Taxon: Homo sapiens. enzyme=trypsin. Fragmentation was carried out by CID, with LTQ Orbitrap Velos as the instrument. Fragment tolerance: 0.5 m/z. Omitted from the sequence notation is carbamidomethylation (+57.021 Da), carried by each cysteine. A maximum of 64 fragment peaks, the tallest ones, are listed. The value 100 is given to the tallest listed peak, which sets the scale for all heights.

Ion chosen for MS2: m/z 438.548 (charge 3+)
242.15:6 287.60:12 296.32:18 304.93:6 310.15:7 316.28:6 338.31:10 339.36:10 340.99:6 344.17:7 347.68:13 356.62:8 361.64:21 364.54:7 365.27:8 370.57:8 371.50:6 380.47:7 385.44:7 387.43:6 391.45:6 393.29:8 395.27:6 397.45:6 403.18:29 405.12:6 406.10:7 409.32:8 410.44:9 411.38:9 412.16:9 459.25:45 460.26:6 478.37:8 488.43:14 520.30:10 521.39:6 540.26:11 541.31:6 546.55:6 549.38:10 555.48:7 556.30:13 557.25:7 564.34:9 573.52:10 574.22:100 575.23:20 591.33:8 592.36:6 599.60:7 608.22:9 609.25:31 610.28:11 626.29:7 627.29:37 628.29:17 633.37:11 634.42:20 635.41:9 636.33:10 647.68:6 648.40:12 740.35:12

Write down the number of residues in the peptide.
10 residues.

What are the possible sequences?
K[Label:2H(4)]DYESLDYDR[Label:13C(6)], 99%

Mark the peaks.
287.60 y4(2+) | 344.17 y5(2+) | 459.25 y3 | 460.26 y3+i | 540.26 b4 | 574.22 y4 | 575.23 y4+i | 591.33 y9(2+) | 609.25 b5-18 | 610.28 b5-18+i | 627.29 b5 | 628.29 b5+i | 740.35 b6